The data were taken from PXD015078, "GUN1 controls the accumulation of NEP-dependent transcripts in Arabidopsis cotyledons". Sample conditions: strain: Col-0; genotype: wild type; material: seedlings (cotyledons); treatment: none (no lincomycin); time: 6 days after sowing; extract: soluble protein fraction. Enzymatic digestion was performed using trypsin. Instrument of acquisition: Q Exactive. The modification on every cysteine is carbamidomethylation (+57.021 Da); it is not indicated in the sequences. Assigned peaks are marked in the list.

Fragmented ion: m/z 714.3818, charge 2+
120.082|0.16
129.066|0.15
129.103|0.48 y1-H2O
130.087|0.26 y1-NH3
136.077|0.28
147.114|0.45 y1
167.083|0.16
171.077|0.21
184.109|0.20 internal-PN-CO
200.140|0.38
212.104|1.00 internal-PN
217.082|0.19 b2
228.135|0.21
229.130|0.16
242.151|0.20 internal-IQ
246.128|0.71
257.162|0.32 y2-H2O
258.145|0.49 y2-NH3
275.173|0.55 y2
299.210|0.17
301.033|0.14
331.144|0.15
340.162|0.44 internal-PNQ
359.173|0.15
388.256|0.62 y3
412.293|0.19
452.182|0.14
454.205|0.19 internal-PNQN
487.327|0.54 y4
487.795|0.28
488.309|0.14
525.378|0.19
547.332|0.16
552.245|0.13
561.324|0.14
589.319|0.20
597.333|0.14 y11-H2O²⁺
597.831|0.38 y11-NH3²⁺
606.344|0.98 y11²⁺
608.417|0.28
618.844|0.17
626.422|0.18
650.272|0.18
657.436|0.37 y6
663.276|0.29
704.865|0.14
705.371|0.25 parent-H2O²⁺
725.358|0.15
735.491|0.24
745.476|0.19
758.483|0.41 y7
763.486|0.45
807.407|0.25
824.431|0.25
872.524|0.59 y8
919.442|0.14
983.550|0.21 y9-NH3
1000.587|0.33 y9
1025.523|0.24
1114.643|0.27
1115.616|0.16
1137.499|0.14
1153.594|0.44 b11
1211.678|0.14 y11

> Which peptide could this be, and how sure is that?
  TDPNQNTGIVIQK, 0.99

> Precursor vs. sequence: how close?
Calc. m/z 714.3781, error +5.2 ppm.

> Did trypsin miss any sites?
No.

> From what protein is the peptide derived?
Pectinesterase/pectinesterase inhibitor 3 (PME3, O49006), residues 464 to 476; number of other genes with the same peptide: 3.

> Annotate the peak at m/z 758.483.
You are looking at y7 at m/z 758.483, which corresponds to the last 7 residues (TGIVIQK), charge 1+.